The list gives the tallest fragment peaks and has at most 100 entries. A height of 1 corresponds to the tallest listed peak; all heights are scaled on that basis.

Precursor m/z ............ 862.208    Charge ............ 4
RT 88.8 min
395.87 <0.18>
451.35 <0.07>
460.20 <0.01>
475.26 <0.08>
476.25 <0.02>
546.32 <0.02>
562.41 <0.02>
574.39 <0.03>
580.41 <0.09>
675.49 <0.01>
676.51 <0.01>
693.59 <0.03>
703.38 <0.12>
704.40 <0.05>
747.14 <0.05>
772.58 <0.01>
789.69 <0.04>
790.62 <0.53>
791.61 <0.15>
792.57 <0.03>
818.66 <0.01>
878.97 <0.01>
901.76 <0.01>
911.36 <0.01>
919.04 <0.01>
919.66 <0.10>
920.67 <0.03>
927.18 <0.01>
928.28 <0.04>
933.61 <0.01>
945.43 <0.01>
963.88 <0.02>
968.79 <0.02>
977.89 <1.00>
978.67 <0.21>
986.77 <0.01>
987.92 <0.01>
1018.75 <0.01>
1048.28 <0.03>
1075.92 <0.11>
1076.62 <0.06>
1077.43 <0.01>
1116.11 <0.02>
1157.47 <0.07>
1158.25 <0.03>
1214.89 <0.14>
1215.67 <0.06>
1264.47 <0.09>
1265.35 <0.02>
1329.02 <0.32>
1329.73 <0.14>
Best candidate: [+304.2054]-EVGIEFM[+15.9949]DLYSHLVPVYDVEPLEK[+304.2054] (confidence 90%)
Modified residues: an iTRAQ 8-plex tag on the N-terminus, oxidation on M7 and an iTRAQ 8-plex tag on K24
Formula: C145[13C]14H245N33[15N]2O47S
Calculated mass: 3444.7988 Da
Bond coverage: 11 of 23
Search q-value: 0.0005
Source protein: Pre-mRNA-processing-splicing factor 8 (Prpf8, G3V6H2)
Residues: 893-916
Precursor neutral mass: 3444.803 Da
Ions assigned: {"y1": 451.35, "y2": 580.41, "y3": 693.59, "y4": 790.62, "y4++": 395.87, "y5": 919.66, "y10++": 747.14, "b4": 703.38, "b13++": 928.28, "b14++": 977.89, "b16++": 1075.92, "b17++": 1157.47, "b18++": 1214.89, "b19++": 1264.47, "b20++": 1329.02, "b4 M+1": 704.40, "y4 M+1": 791.61, "y5 M+1": 920.67}

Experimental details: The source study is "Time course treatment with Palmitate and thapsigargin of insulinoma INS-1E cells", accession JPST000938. Organism(s): Rattus rattus. Protein cleavage by trypsin. Mass spectrometer LTQ Orbitrap Velos, fragmentation CID. MS2 resolution: low (0.5 m/z tolerance).